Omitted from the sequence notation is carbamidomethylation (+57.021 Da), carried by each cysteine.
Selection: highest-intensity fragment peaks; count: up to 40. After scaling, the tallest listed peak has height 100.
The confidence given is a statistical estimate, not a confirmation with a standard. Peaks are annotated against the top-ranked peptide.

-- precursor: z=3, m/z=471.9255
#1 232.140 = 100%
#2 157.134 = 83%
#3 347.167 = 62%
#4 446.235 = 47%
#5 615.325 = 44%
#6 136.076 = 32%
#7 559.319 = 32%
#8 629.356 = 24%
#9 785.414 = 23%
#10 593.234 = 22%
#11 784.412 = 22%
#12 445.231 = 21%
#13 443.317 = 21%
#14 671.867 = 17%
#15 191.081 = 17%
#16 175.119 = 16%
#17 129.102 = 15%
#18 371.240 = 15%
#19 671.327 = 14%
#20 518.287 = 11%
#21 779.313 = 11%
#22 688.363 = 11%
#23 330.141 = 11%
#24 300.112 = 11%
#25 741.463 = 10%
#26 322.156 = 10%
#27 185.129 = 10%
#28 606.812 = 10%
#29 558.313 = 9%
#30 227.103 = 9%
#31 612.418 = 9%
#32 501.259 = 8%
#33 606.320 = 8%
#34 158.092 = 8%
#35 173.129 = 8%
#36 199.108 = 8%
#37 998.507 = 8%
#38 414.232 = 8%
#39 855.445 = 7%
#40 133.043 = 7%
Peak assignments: y2 = 232.14; a2 = 157.13; y3 = 347.17; y4 = 446.24; y10 2+ = 615.33; y5 = 559.32; b5 = 629.36; y7 = 785.41; internal CRK = 445.23; y11 2+ = 671.87; y1 = 175.12; y6 = 688.36; y3-NH3 = 330.14; b2 = 185.13; y10-NH3 2+ = 606.81; internal PE = 227.10; b4 = 501.26; y10-H2O 2+ = 606.32; y1-NH3 = 158.09; internal PE-CO = 199.11; b7 = 855.45; imm(C(cam)) = 133.04
Candidates:
#1 ALCRKPELVN(+0.98)GR (99%)
Mods: deamidation on N10; Molecular formula: C59H104N20O18S; Monoisotopic mass: 1412.7558 Da; Error: -0.8 ppm

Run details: Source species: Homo sapiens. Recorded for this sample: clinical group: histologically normal; time: adult; material: gallbladder; extract: basic reversed-phase peptide fractionation; method: basic reversed-phase fractionation, LTQ Orbitrap Elite; fraction: 03. Protein cleavage by trypsin. Precursors were fragmented using HCD.